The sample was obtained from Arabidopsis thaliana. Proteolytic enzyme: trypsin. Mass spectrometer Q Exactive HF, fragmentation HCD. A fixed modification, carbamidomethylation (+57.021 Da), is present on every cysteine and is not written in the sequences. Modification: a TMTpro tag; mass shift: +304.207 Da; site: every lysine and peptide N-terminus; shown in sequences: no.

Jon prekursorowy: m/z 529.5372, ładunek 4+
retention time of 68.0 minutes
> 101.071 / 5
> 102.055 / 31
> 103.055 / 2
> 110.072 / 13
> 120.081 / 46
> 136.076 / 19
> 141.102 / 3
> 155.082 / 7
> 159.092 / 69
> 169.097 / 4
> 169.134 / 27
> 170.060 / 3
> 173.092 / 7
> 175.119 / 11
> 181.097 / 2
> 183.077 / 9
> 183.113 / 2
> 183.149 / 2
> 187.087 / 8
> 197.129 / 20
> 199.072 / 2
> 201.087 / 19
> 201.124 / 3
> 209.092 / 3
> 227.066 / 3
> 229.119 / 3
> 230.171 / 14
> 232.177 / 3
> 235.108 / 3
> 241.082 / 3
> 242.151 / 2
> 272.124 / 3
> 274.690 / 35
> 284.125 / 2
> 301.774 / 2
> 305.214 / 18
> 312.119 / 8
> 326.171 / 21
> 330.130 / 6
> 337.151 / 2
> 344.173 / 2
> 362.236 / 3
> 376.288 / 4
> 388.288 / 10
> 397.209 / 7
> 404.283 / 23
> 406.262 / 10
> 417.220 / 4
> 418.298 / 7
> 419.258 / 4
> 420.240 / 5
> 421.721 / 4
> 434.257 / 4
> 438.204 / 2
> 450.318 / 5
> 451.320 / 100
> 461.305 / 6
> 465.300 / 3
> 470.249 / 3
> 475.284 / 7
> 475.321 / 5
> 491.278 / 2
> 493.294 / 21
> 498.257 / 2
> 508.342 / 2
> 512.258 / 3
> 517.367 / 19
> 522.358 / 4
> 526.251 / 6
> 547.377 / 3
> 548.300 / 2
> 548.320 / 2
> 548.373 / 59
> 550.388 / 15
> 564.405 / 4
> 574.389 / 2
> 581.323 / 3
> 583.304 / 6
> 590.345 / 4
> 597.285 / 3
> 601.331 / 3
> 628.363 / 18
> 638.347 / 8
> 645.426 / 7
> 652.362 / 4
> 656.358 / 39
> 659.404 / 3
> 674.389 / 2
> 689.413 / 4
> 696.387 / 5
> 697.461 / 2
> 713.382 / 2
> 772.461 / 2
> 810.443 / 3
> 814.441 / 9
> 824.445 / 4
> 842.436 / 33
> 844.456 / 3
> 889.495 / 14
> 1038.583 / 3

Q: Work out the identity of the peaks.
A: 451.320 = y1, 548.373 = y2, 274.690 = y2 2+, 406.262 = b1, 493.294 = b2, 656.358 = b3, 842.436 = b4, 659.404 = y3-H2O, 475.284 = b2-H2O, 638.347 = b3-H2O, 465.300 = a2, 628.363 = a3, 814.441 = a4, 169.134 = int. PV-CO, 173.092 = int. EA-CO, 183.077 = int. EA-H2O, 197.129 = int. PV, 201.087 = int. EA, 201.124 = int. VE-CO, 229.119 = int. VE, 272.124 = int. AEA, 312.119 = int. EAE-H2O, 326.171 = int. PVE, 330.130 = int. EAE, 397.209 = int. PVEA, 526.251 = int. PVEAE, 597.285 = int. PVEAEA, 102.055 = E immonium, 136.076 = Y immonium, 159.092 = W immonium, 305.214 = intact tag

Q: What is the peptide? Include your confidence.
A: TSYWPVEAEAEPK (99%)